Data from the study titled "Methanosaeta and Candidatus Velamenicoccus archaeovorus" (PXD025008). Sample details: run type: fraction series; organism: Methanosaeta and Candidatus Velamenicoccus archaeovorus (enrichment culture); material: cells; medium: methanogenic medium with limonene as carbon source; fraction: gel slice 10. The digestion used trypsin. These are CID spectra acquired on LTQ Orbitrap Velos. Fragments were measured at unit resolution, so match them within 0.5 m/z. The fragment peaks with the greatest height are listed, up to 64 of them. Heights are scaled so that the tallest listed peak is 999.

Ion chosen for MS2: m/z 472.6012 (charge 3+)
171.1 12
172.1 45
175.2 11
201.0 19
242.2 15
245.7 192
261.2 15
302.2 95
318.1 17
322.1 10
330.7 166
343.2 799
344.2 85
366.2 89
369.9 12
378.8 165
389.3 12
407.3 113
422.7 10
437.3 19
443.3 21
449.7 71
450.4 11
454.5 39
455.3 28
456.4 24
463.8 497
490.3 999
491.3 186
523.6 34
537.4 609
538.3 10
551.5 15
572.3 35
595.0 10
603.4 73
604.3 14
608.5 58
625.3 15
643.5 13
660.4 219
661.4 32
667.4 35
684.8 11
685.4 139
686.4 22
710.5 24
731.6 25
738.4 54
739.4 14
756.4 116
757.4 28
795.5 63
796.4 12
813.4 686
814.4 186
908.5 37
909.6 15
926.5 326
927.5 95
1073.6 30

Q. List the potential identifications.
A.
- LSIEELAGLFPAR | near certain

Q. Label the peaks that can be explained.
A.
343.2,y3 +PAR
172.1,y3^2
490.3,y4 +F
245.7,y4^2
603.4,y5 +L
302.2,y5^2
660.4,y6 +G
330.7,y6^2
366.2,y7^2 +A
608.5,y11^2
443.3,b4
572.3,b5 +E
685.4,b6 +L
756.4,b7 +A
378.8,b7^2
813.4,b8 +G
407.3,b8^2
926.5,b9 +L
463.8,b9^2
1073.6,b10 +F
537.4,b10^2
667.4,b6-H2O
738.4,b7-H2O
795.5,b8-H2O
908.5,b9-H2O
491.3,y4 iso1
604.3,y5 iso1
661.4,y6 iso1
686.4,b6 iso1
739.4,b7-H2O iso1
757.4,b7 iso1
796.4,b8-H2O iso1
814.4,b8 iso1
909.6,b9-H2O iso1
927.5,b9 iso1

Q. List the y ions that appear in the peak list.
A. y3, y4, y5, y6, y7 and y11.

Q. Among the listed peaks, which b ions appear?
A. b4, b5, b6, b7, b8, b9 and b10.

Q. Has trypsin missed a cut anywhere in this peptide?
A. No missed cleavages.

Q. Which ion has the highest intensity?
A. Peak at m/z 490.3, assigned y4: the last 4 residues (FPAR), charge 1+.